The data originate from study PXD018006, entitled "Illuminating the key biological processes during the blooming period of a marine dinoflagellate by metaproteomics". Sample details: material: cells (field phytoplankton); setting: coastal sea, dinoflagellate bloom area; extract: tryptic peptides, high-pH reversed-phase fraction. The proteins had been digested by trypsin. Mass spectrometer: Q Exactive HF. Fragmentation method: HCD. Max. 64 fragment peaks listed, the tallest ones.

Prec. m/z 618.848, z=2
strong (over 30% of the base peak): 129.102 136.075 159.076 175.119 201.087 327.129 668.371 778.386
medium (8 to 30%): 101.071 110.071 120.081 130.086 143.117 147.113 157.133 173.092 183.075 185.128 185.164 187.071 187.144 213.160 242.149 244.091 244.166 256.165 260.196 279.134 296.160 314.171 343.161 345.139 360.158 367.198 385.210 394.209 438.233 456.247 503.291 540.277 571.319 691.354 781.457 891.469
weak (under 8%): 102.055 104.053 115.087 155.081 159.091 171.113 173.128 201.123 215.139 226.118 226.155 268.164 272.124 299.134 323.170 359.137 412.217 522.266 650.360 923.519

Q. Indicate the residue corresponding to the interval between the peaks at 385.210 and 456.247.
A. The difference is 71.037, which corresponds to alanine (A), residue mass 71.037.

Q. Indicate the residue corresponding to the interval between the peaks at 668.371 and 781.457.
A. Difference 113.086, in line with leucine or isoleucine (L/I) (residue mass 113.084).

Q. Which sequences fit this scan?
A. EALAALPPQAQK
How sure: 0.99
Alternatives: -

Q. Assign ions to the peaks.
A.
ion	m/z
imm. Q	101.07
a1	102.06
y1-H2O	129.10
y1-NH3	130.09
y1	147.11
a2	173.09
b2-H2O	183.08
b2	201.09
internal ALA	256.17
b3-H2O	296.16
b3	314.17
internal PPQ	323.17
b4-H2O	367.20
b4	385.21
internal PPQA	394.21
b5-H2O	438.23
b5	456.25
internal PPQAQ	522.27
y5	571.32
y6	668.37
y7	781.46